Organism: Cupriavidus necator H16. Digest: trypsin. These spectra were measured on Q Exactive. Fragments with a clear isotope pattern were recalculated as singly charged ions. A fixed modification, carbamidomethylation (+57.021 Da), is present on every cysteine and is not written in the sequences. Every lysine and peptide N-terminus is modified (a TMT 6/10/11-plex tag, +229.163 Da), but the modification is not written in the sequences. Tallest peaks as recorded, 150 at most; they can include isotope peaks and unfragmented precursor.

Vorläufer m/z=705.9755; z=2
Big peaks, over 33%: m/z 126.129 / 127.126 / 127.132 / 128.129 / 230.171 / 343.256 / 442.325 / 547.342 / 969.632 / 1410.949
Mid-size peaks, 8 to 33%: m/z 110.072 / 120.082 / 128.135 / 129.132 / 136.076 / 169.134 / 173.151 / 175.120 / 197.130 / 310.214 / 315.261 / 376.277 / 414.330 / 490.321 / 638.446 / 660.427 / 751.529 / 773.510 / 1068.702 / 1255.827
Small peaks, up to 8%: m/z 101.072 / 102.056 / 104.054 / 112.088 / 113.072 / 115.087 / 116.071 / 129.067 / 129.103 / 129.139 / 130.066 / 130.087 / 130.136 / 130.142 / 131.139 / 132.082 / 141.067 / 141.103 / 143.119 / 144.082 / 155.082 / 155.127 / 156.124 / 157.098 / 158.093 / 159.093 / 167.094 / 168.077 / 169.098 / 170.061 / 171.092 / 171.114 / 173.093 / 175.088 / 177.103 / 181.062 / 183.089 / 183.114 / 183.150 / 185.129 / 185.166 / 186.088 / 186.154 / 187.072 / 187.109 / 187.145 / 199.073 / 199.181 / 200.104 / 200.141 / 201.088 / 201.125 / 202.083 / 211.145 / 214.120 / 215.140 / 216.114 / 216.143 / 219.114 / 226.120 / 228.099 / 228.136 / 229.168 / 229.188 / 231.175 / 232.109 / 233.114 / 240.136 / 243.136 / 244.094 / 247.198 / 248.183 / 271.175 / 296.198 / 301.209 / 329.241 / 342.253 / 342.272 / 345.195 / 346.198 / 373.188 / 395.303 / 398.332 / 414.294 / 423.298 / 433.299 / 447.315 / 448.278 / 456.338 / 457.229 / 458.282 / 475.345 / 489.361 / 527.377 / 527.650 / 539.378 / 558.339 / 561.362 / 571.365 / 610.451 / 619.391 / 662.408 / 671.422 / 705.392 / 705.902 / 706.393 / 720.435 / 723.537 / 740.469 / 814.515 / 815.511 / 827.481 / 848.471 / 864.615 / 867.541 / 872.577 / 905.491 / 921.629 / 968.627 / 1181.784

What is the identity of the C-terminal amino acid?
Lysine, K.

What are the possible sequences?
LVPVLIGGGK 0.99

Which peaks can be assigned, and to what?
mz,ion
126.129,reporter
127.126,reporter
343.256,b1
127.132,reporter
230.171,tag ion
442.325,b2
1410.949,parent
969.632,y8
128.129,reporter
547.342,y4
315.261,a1
660.427,y5
128.135,reporter
376.277,y1
773.510,y6
129.132,reporter
414.330,a2
197.130,internal VP
310.214,internal PVL
169.134,internal VP-CO
490.321,y3
751.529,b5
638.446,b4
1068.702,y9
130.142,reporter
433.299,y2
231.175,tag ion M+1
864.615,b6
872.577,y7
129.139,reporter
143.119,internal IG-CO
131.139,reporter
130.136,reporter
610.451,a4
171.114,internal IG
723.537,a5
539.378,b3
423.298,internal PVLI
296.198,internal VPV
921.629,b7
228.136,internal IGG

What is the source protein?
Pilus assembly protein PilY (pilY1, Q0KEK2), residues 1044 to 1053.